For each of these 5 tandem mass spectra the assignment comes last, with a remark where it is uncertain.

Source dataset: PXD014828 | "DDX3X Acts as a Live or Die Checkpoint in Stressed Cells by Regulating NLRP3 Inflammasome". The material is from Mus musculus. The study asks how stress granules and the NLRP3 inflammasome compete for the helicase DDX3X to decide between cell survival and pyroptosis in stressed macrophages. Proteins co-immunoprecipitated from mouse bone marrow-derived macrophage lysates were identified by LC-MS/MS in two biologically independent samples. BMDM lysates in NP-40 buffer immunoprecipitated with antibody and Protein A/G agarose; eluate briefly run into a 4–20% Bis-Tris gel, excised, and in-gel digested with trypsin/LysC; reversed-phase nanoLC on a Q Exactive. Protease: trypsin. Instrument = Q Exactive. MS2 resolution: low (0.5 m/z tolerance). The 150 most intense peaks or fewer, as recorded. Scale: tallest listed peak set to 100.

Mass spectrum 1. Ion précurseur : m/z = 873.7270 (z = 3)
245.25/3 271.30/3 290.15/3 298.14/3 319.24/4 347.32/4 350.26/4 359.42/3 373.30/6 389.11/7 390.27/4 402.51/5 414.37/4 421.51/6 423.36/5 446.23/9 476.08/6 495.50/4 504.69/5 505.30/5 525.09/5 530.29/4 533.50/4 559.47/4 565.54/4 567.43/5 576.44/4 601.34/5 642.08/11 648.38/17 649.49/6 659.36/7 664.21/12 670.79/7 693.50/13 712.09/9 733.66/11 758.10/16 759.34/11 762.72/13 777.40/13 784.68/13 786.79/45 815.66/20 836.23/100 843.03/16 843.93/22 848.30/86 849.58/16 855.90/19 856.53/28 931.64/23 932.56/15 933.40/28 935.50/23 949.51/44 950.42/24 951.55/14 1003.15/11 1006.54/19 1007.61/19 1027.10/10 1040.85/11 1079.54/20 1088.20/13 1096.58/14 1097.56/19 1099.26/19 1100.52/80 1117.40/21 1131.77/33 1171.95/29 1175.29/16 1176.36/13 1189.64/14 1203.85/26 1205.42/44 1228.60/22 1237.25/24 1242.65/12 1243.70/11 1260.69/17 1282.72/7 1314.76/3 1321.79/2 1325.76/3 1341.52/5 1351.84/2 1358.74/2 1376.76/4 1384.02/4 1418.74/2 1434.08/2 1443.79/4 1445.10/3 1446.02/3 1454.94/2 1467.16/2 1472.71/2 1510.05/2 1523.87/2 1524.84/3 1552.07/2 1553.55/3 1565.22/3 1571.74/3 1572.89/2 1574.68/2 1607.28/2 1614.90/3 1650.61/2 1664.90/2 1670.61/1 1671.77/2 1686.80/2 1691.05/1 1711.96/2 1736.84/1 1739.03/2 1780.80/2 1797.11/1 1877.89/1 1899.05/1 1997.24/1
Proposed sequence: (cam)-AEREDAGFYWC(cam)EVATEDSSVLK
Confidence in the match: 60%
Next best: AE(cam)REDAGFYWC(cam)EVATEDSSVLK - 5%
Neutral mass: 2618.159 Da
Explained peaks under the best match:
* 836.23 = b13^2
* 786.79 = b12^2
* 949.51 = y9
* 1171.95 = b20-NH3^2 or b20-H2O^2
* 933.40 = b8
* 1237.25 = b21^2 or y21-H2O^2
* 950.42 = y9 isotope
* 931.64 = y9-H2O
* 843.93 = y14^2
* 1079.54 = b9-NH3
* 648.38 = y6
* 932.56 = y9-H2O isotope
* 1096.58 = b9
* 762.72 = y13^2
* 777.40 = y7
* 642.08 = b10^2
* 446.23 = y4
* 1282.72 = b10
* 649.49 = y6 isotope
* 414.37 = b3
* 533.50 = y5
* 1571.74 = b12
* 359.42 = y3
* 1553.55 = b12-H2O
* 1686.80 = y14
* 1572.89 = b12 isotope
* 1523.87 = y13

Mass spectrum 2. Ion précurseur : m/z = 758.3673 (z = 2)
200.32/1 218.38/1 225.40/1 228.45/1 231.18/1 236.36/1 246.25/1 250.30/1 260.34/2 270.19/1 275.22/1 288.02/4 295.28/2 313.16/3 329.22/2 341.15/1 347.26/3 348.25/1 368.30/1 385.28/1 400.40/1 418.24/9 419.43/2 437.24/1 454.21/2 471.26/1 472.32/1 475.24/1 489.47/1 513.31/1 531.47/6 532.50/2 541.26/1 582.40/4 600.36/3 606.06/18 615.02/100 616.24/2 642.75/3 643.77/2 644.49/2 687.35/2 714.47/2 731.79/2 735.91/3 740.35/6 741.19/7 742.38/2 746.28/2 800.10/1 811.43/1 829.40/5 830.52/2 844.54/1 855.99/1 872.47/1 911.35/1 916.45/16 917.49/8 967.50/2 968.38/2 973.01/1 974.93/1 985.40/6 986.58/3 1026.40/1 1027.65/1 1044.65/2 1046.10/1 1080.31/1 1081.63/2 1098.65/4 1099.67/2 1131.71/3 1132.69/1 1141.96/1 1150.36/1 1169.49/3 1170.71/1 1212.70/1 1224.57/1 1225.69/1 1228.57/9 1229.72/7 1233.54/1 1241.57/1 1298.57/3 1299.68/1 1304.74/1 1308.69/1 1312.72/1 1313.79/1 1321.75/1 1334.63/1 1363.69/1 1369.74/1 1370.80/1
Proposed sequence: (cam)-DDPSQSANLLAEAK
Confidence in the match: 65%
Next best: D(cam)DPSQSANLLAEAK - 5%; DD(cam)PSQSANLLAEAK - 5%
Neutral mass: 1514.720 Da
Explained peaks under the best match:
* 615.02 = y12^2
* 606.06 = y12-H2O^2
* 916.45 = y9
* 418.24 = y4
* 1228.57 = y12
* 917.49 = y9 isotope
* 1229.72 = y12 isotope
* 741.19 = b7-NH3
* 531.47 = y5
* 985.40 = b9
* 829.40 = y8
* 1098.65 = b10
* 288.02 = b2
* 582.40 = b5-H2O
* 1298.57 = b12
* 1169.49 = b11
* 600.36 = b5
* 1131.71 = y11
* 347.26 = y3
* 986.58 = b9 isotope
* 1044.65 = y10
* 687.35 = b6
* 644.49 = y6
* 532.50 = y5 isotope
* 419.43 = y4 isotope
* 830.52 = y8 isotope
* 742.38 = b7-NH3 isotope
* 1099.67 = b10 isotope
* 1132.69 = y11 isotope
* 1299.68 = b12 isotope

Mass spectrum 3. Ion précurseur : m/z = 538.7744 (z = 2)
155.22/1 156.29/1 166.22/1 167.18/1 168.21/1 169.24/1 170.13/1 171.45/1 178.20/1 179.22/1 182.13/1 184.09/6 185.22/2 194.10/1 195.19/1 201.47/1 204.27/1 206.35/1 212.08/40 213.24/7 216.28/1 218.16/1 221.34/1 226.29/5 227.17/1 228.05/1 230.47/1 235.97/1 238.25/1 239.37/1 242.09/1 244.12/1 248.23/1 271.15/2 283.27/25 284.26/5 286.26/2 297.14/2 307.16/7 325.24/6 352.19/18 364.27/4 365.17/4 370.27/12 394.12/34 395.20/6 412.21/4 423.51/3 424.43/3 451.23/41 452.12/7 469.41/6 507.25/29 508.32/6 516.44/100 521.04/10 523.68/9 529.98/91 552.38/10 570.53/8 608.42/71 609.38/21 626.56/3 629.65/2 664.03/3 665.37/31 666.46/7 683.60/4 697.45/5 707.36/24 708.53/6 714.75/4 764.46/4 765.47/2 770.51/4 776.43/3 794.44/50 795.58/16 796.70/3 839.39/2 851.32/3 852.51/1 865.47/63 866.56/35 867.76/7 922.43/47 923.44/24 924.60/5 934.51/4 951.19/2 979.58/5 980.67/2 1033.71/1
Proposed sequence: (cam)-PGASVTLSC(cam)K
Confidence in the match: 80%
Neutral mass: 1075.534 Da
Explained peaks:
* 529.98 = prec-H2O^2
* 608.42 = y5
* 865.47 = y8
* 794.44 = y7
* 922.43 = y9
* 451.23 = b5-H2O
* 212.08 = b2
* 866.56 = y8 isotope
* 394.12 = y3
* 665.37 = b7-H2O
* 507.25 = y4
* 283.27 = b3
* 923.44 = y9 isotope
* 707.36 = y6
* 609.38 = y5 isotope
* 352.19 = b4-H2O
* 795.58 = y7 isotope
* 370.27 = b4
* 552.38 = b6-H2O
* 570.53 = b6
* 452.12 = b5-H2O isotope
* 666.46 = b7-H2O isotope
* 307.16 = y2
* 184.09 = a2
* 508.32 = y4 isotope
* 708.53 = y6 isotope
* 395.20 = y3 isotope
* 469.41 = b5
* 770.51 = b8
* 776.43 = y7-H2O

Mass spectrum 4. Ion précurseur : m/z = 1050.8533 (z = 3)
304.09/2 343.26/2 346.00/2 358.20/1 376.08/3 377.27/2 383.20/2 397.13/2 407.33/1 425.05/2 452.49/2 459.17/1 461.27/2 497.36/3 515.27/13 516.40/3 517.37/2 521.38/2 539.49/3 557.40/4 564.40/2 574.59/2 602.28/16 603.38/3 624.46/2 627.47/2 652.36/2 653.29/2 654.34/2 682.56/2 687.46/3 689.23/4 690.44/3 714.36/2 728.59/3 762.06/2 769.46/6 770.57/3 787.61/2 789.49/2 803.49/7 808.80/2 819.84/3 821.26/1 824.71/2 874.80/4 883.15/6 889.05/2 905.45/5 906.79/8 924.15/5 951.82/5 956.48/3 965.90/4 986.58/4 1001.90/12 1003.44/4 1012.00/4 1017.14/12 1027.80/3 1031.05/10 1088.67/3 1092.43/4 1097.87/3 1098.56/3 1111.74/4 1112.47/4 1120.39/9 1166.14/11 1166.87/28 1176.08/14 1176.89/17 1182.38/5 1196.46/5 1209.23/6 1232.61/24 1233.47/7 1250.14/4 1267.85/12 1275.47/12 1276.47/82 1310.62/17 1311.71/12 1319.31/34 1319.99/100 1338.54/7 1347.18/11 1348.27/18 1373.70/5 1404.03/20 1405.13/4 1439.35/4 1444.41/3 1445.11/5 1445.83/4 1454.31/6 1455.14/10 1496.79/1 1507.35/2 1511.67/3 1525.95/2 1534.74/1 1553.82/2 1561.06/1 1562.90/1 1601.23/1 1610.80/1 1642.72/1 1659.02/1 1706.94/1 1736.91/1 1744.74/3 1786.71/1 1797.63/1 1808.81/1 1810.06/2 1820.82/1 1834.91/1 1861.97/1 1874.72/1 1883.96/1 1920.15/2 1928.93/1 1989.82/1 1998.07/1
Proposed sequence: (cam)-C(cam)QIGSSMPSDPVQLQIHNDWLLLQASR
Confidence in the match: 40%
Neutral mass: 3149.538 Da
Explained peaks:
* 1166.87 = b20-H2O^2
* 1232.61 = b21^2
* 1176.08 = b20^2
* 1120.39 = b10
* 1445.11 = b25^2
* 986.58 = y8
* 687.46 = y6
* 1706.94 = y14

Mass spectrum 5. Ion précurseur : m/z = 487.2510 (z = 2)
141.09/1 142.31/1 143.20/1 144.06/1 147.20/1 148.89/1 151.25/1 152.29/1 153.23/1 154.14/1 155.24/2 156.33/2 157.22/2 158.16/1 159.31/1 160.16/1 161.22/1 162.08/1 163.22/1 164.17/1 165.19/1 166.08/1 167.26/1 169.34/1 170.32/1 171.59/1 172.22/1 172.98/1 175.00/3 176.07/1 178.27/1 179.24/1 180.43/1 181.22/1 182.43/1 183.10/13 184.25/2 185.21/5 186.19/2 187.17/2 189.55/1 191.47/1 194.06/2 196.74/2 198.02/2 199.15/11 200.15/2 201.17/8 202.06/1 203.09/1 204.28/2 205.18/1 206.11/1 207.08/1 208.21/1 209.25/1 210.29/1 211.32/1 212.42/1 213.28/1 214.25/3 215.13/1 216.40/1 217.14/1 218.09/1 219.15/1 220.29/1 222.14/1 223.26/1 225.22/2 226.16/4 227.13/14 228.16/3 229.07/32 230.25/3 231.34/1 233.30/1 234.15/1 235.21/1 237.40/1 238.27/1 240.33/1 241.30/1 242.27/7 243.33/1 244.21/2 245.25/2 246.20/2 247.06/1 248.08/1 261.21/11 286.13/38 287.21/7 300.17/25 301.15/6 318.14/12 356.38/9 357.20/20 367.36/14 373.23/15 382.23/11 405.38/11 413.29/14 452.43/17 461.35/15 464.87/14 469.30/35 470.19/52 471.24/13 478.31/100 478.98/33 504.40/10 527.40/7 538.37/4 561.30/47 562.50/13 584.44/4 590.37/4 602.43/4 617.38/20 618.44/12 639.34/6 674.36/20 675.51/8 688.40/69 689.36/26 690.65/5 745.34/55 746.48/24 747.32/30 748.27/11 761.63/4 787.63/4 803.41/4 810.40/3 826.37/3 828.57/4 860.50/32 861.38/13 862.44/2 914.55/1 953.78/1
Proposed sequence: IDALNE(cam)NK
Confidence in the match: 35%
Next best: (cam)-IDALNENK - 25%; IDALNENK(cam) - 10%
Neutral mass: 972.487 Da
Explained peaks under the best match:
* 478.31 = prec-H2O^2
* 745.34 = y6
* 561.30 = y4
* 860.50 = y7
* 229.07 = b2
* 300.17 = b3
* 746.48 = y6 isotope
* 674.36 = y5
* 373.23 = y6^2
* 413.29 = b4
* 861.38 = y7 isotope
* 562.50 = y4 isotope
* 261.21 = y2
* 675.51 = y5 isotope
* 201.17 = a2
* 527.40 = b5
* 810.40 = b7-NH3
* 244.21 = y2-NH3